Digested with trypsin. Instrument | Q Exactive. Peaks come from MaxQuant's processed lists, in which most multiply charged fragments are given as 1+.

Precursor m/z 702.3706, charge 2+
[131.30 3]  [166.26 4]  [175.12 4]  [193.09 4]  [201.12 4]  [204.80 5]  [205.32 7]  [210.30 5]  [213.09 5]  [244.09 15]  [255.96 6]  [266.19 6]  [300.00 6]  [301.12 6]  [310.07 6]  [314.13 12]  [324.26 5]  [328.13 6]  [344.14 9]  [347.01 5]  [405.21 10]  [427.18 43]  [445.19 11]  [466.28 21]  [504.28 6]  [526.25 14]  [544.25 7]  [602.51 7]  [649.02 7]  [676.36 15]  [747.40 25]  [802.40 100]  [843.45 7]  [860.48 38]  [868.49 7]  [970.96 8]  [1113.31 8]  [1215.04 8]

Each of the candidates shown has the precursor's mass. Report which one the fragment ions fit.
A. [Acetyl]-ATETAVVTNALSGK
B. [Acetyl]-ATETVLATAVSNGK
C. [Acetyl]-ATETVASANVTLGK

Candidate B: [Acetyl]-ATETVLATAVSNGK. Ion matches (b and y): 2 for A, 8 for B and 4 for C.

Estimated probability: 99%
Matched peaks: b4-H2O (427.18) | y9 (860.48) | y8 (747.40) | y7 (676.36) | b5-H2O (526.25) | b4 (445.19) | y4 (405.21) | b3 (344.14) | b5 (544.25) | y9-NH3 (843.45) | y5 (504.28)